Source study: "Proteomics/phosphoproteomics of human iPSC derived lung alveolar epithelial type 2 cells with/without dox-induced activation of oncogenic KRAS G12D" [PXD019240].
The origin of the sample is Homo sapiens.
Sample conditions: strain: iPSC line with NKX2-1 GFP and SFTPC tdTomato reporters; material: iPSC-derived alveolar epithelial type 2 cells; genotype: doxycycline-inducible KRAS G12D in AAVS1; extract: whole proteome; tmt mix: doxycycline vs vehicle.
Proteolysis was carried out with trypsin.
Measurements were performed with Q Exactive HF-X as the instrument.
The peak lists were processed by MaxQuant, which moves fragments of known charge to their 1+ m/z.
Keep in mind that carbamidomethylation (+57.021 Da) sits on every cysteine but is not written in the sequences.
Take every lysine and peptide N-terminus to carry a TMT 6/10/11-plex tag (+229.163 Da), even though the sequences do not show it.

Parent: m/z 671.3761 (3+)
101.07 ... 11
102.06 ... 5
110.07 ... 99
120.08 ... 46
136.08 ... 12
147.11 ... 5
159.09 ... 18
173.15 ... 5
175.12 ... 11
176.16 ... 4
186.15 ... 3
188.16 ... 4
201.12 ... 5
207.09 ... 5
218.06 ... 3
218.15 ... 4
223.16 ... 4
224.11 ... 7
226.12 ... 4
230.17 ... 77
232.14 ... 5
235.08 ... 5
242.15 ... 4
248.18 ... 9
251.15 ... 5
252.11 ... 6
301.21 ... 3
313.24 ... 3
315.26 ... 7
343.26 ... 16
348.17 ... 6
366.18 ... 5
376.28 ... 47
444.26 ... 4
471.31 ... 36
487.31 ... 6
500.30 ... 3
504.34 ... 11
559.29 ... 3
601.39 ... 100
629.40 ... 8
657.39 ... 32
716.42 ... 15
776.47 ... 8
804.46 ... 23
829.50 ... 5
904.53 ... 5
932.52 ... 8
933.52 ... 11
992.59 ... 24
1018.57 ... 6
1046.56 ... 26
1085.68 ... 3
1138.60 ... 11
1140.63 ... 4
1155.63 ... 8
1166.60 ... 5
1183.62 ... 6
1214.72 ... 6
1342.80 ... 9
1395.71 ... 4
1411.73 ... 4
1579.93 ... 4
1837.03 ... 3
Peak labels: immonium Q at 101.07, immonium H at 110.07, immonium F at 120.08, immonium W at 159.09, HL-CO internal at 223.16, NH-CO internal at 224.11, PQ internal at 226.12, cleaved tag at 230.17, HL internal at 251.15, NH internal at 252.11, a1 at 315.26, b1 at 343.26, HLD internal at 366.18, y1 at 376.28, b2 at 471.31, y2-NH3 at 487.31, y2 at 504.34, y3 at 601.39, a3 at 629.40, b3 at 657.39, y4 at 716.42, a4 at 776.47, b4 at 804.46, y5 at 829.50, a5 at 904.53, b5 at 932.52, a6 at 1018.57, b6 at 1046.56, a7 at 1155.63, b7-NH3 at 1166.60, b7 at 1183.62, b9 at 1411.73
Interpretation: LQWFQNHLDPQK
Probability correct: 99%
Formula: C88[13C]8H144N22[15N]2O23; Precursor error: +1.0 ppm; Matched intensity: 77%; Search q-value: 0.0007; Source protein: Translation machinery-associated protein 16 (TMA16, Q96EY4); Residues: 55-66; Species: Homo sapiens; Order taken from the database: none